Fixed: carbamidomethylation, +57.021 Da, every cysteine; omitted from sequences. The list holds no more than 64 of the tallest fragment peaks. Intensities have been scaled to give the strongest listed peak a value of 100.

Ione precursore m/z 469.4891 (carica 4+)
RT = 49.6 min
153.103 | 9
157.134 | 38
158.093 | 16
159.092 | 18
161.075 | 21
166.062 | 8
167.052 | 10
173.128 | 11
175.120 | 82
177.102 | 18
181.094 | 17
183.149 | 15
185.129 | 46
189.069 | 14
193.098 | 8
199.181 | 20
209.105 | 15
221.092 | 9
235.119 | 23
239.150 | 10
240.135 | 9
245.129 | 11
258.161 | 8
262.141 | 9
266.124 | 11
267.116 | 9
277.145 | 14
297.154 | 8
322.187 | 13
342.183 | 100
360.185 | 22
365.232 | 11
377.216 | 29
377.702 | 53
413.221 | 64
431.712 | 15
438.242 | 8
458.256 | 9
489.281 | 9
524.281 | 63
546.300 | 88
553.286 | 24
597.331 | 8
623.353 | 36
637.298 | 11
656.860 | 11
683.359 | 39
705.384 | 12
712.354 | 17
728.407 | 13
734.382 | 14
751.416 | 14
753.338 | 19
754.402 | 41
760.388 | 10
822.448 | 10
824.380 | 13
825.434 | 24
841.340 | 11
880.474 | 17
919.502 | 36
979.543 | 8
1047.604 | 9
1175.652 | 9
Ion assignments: 175.12 (y1), 377.22 (y3), 524.28 (y4), 623.35 (y5), 751.42 (y6), 822.45 (y7), 919.50 (y8), 1047.60 (y9), 1175.65 (y10), 656.86 (y11(2+)), 438.24 (y11(3+)), 705.38 (y12(2+)), 221.09 (b2), 158.09 (y1-NH3), 360.19 (y3-NH3), 734.38 (y6-NH3), 193.10 (a2), 297.15 (internal-PAQ)
Leading candidate: YGMNPHQKPAQVFTTR
Certainty: high
Error: +0.8 ppm
Intensity explained: 29%
Backbone bonds with an ion: 12 of 15
Protein's organism: Bombyx mori
Neutral mass: 1873.927 Da

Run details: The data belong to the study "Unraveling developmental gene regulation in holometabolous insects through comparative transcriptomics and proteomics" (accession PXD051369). Biological source: Bombyx mori. The sample: material: whole animal; time: egg, freshly laid (white); stage: egg. Protease: trypsin. Spectra were recorded on Orbitrap Exploris 480 using HCD fragmentation.